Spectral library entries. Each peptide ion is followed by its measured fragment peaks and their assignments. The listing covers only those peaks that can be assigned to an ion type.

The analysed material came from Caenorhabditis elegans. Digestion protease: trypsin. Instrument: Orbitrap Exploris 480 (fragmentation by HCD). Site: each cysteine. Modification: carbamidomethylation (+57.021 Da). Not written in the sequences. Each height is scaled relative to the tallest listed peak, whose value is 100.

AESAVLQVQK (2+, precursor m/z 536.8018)
872.515 ... 75 (y(8))
785.483 ... 14 (y(7))
714.448 ... 35 (y(6))
615.382 ... 60 (y(5))
598.350 ... 15 (y(5)-NH3)
502.295 ... 26 (y(4))
485.269 ... 14 (y(4)-NH3)
374.239 ... 25 (y(3))
341.143 ... 17 (b(4)-H2O)
288.116 ... 15 (b(3))
275.169 ... 14 (y(2))
270.107 ... 19 (b(3)-H2O)
258.143 ... 24 (y(2)-NH3)
201.086 ... 63 (b(2))
173.091 ... 100 (a(2))
147.112 ... 32 (y(1))
130.085 ... 13 (y(1)-NH3)
129.102 ... 38 (y(1)-H2O)
Estimated probability: 0.99

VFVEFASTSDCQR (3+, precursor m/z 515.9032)
853.333 ... 18 (y(7))
766.308 ... 14 (y(6))
665.260 ... 59 (y(5))
578.230 ... 23 (y(4))
475.257 ... 7 (b(4))
463.209 ... 24 (y(3))
376.187 ... 18 (internal FVE)
286.151 ... 7 (y(2)-NH3)
247.142 ... 32 (b(2))
229.117 ... 28 (internal VE)
219.148 ... 70 (a(2))
201.123 ... 20 (internal VE-CO)
189.086 ... 6 (internal ST)
175.118 ... 20 (y(1))
120.080 ... 100 (imm. F)
Estimated probability: 0.99

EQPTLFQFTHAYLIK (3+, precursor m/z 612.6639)
1380.758 ... 12 (y(11))
1267.666 ... 38 (y(10))
1120.613 ... 30 (y(9))
1103.580 ... 15 (y(9)-NH3)
992.552 ... 40 (y(8))
845.482 ... 34 (y(7))
789.934 ... 79 (y(13)²⁺)
781.421 ... 11 (y(13)-NH3²⁺)
744.436 ... 25 (y(6))
741.410 ... 20 (y(12)²⁺)
690.883 ... 43 (y(11)²⁺)
634.339 ... 37 (y(10)²⁺)
607.383 ... 11 (y(5))
560.809 ... 16 (y(9)²⁺)
552.295 ... 16 (y(9)-NH3²⁺)
536.347 ... 13 (y(4))
526.954 ... 40 (y(13)³⁺)
459.259 ... 12 (internal PTLF)
373.279 ... 12 (y(3))
312.190 ... 24 (internal PTL)
294.180 ... 24 (internal PTL-H2O)
276.133 ... 25 (internal FQ)
260.195 ... 23 (y(2))
258.107 ... 46 (b(2))
241.080 ... 20 (b(2)-NH3)
240.097 ... 100 (b(2)-H2O)
215.138 ... 12 (internal TL)
199.107 ... 48 (internal PT)
187.143 ... 13 (y(3)²⁺)
181.096 ... 33 (internal PT-H2O)
171.111 ... 37 (internal PT-CO)
147.112 ... 53 (y(1))
136.075 ... 11 (imm. Y)
130.086 ... 24 (y(1)-NH3)
129.101 ... 27 (y(1)-H2O)
120.080 ... 30 (imm. F)
Estimated probability: 0.99

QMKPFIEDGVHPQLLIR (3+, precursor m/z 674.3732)
1276.681 ... 15 (y(11))
1128.528 ... 8 (b(10)-NH3)
1032.620 ... 13 (y(9))
972.437 ... 7 (b(8)-NH3)
881.492 ... 16 (y(15)²⁺)
876.541 ... 27 (y(7))
817.952 ... 88 (y(14)²⁺ 13C)
817.452 ... 79 (y(14)²⁺)
808.936 ... 7 (y(14)-NH3²⁺)
768.928 ... 12 (y(13)²⁺)
739.478 ... 100 (y(6))
695.395 ... 16 (y(12)²⁺)
668.696 ... 97 (p-NH3³⁺)
668.366 ... 53 (p-H2O³⁺)
642.426 ... 6 (y(5))
638.842 ... 10 (y(11)²⁺)
633.296 ... 8 (b(11)-NH3²⁺)
632.798 ... 7 (b(11)-H2O²⁺)
588.339 ... 16 (y(15)³⁺ 13C)
588.001 ... 12 (y(15)³⁺)
574.323 ... 9 (y(10)²⁺)
516.818 ... 20 (y(9)²⁺)
438.772 ... 23 (y(7)²⁺)
370.240 ... 23 (y(6)²⁺)
370.185 ... 17 (b(3)-H2O)
358.208 ... 8 (internal PFI)
260.103 ... 11 (b(2))
245.128 ... 21 (internal PF)
242.095 ... 25 (b(2)-H2O)
232.110 ... 15 (a(2))
217.133 ... 13 (internal PF-CO)
175.118 ... 25 (y(1))
120.079 ... 8 (imm. F)
Estimated probability: 0.99

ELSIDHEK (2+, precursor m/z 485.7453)
841.437 ... 6 (y(7))
728.360 ... 1 (y(6))
641.322 ... 17 (y(5))
624.300 ... 1 (y(5)-NH3)
528.238 ... 100 (y(4))
511.217 ... 3 (y(4)-NH3)
510.229 ... 8 (y(4)-H2O)
330.166 ... 3 (b(3))
312.154 ... 11 (b(3)-H2O)
201.122 ... 3 (internal LS)
173.128 ... 2 (internal LS-CO)
147.112 ... 4 (y(1))
130.085 ... 3 (y(1)-NH3)
129.101 ... 8 (y(1)-H2O)
Estimated probability: 0.99

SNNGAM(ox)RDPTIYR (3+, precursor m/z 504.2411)
703.820 ... 11 (y(12)-NH3²⁺)
655.315 ... 69 (y(11)²⁺)
649.363 ... 94 (y(5))
646.802 ... 16 (y(11)-NH3²⁺)
631.354 ... 11 (y(5)-H2O)
623.317 ... 100 (y(11)-CH4SO²⁺)
598.293 ... 48 (y(10)²⁺)
589.287 ... 12 (y(10)-H2O²⁺)
569.785 ... 14 (y(9)²⁺)
566.295 ... 54 (y(10)-CH4SO²⁺)
552.310 ... 23 (y(4))
537.785 ... 13 (y(9)-CH4SO²⁺)
534.266 ... 22 (y(8)²⁺)
502.265 ... 11 (y(8)-CH4SO²⁺)
460.748 ... 13 (y(7)²⁺)
451.263 ... 26 (y(3))
338.180 ... 14 (y(2))
325.185 ... 13 (y(5)²⁺)
299.098 ... 14 (b(3)-NH3)
202.081 ... 64 (b(2))
185.055 ... 33 (b(2)-NH3)
175.118 ... 76 (y(1))
136.075 ... 12 (imm. Y)
Estimated probability: 0.99